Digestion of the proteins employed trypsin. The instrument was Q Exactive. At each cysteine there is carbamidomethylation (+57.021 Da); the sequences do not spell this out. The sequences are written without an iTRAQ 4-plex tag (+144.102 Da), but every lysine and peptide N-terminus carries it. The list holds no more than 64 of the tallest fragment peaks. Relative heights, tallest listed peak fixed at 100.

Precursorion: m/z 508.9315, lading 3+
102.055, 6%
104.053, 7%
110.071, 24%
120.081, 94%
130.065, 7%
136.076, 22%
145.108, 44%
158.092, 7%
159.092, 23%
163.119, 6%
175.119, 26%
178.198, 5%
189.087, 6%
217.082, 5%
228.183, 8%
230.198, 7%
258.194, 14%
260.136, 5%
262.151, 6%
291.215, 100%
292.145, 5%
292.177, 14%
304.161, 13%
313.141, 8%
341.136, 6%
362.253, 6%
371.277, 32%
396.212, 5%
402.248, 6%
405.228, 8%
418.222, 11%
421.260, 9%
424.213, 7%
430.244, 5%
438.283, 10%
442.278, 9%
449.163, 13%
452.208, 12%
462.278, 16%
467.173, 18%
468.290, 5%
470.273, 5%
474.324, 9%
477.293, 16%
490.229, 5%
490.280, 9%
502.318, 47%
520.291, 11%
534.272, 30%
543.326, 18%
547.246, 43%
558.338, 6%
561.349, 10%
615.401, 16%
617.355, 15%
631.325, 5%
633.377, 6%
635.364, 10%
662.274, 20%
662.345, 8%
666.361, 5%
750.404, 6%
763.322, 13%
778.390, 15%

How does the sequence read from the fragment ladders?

For the precursor at m/z 508.9315 in charge state 3+, the neutral mass is 1523.773 Da.

Starting from water plus a proton (19.018), the y series reads from the C-terminus:
y1 175.119: +156.101 = R
y2 304.161: +129.042 = E
y? 490.229: +186.068 = a gap consistent with W, or A + D, or E + G
y? 547.246: +57.017 = G
y? 662.274: +115.028 = D
y? 763.322: +101.048 = T
End of the y ladder to MH+: 761.46 = a stretch that the mass alone does not identify

b series, N-terminal residue first, counted from a proton (1.007):
b1 258.194: +257.187 = L/I with the terminal +144.10
b2 371.277: +113.083 = L/I
b3 502.318: +131.041 = M
b4 615.401: +113.083 = L/I

Between the cleavages of b 615.401 and y 763.322, by the precursor mass: 147.06 = F

These steps get as far as LLMLFTDG[186.068 Da]ER, leaving the gaps open. I and L are not distinguished.

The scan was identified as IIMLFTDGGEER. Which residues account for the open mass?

186.068: GE, 186.064 by calculation
The whole peptide comes to 1523.778 Da, against 1523.773 measured.

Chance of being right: 99%
Explained peaks: 102.055 Imm-E; 104.053 Imm-M; 120.081 Imm-F; 145.108 whole tag; 158.092 y(1)-NH3; 175.119 y(1); 230.198 a(1); 258.194 b(1); 304.161 y(2); 371.277 b(2); 474.324 a(3); 490.229 y(4); 502.318 b(3); 547.246 y(5); 615.401 b(4); 662.274 y(6); 763.322 y(7)